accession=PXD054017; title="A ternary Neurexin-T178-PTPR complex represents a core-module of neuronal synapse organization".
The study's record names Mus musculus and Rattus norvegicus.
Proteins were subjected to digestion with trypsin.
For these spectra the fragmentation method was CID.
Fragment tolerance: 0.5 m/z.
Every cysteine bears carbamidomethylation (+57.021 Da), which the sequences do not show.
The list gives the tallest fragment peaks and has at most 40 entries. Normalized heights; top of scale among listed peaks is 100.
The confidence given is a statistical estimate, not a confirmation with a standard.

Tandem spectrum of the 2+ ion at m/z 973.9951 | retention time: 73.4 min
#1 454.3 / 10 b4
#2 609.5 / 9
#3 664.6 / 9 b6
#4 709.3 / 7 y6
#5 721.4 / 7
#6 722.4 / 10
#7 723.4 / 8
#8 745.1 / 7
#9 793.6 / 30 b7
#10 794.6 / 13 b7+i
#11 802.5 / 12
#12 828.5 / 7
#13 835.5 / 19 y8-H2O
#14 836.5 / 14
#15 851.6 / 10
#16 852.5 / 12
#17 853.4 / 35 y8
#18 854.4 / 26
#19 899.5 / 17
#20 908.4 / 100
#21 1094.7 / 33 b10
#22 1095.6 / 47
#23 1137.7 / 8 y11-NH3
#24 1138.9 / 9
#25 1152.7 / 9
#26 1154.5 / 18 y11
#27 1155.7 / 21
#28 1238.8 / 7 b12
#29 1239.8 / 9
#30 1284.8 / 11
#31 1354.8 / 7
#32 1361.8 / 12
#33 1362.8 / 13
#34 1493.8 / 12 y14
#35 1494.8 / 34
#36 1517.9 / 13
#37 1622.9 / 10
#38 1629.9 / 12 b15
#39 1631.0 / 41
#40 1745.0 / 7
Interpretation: VILQPLEGIMGSDYINAN, 90%
Chemical formula: C86H139N21O28S | Theoretical neutral mass: 1945.9819 Da | Share of listed intensity explained: 31% | Bonds covered: 6 of 17 | Precursor neutral mass: 1945.976 Da | Residues whose order the peaks leave open: V1-Q4, P5-L6, G8-M10, G11-S12, D13-I15, N16-N18